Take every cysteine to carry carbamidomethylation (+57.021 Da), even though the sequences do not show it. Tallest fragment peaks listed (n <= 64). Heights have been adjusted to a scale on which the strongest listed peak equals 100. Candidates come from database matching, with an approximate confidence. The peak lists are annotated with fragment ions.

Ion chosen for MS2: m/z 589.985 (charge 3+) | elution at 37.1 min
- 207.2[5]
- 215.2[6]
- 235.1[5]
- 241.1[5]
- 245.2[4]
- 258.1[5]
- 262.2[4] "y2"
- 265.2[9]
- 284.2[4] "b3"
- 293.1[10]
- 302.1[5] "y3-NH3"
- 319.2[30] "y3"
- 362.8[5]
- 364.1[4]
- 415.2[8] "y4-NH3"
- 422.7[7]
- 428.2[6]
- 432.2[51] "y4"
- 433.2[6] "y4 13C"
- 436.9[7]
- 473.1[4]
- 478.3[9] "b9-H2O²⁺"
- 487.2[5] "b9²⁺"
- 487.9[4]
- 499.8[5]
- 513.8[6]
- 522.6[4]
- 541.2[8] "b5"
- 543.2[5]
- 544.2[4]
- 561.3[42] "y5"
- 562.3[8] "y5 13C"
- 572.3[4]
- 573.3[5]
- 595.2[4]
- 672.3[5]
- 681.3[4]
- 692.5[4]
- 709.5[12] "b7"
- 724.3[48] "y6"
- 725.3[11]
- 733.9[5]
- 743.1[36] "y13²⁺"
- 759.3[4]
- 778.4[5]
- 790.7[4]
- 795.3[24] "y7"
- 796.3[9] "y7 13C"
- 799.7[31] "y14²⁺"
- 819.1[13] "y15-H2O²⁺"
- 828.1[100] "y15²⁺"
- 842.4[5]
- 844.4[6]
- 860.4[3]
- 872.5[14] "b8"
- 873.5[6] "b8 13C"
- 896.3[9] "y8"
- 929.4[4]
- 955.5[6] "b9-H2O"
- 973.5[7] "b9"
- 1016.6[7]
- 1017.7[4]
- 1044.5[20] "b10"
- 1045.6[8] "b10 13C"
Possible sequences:
- LGITRPAYTAYELGSR | 0.99
Modified residues: none; Cleavages seen: 12 of 15; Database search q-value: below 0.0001; Species: Bacillus subtilis; Observed mass: 1766.933 Da

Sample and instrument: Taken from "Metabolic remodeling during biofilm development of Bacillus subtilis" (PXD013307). The sample was sourced from Bacillus subtilis subsp. subtilis NCIB 3610 = ATCC 6051 = DSM 10. Recorded for this sample: strain: NCIB 3610; material: pellicle biofilm cells; time: 32 h. The digestion used trypsin. Fragmentation method: HCD. Fragment m/z values are accurate only to about 0.5.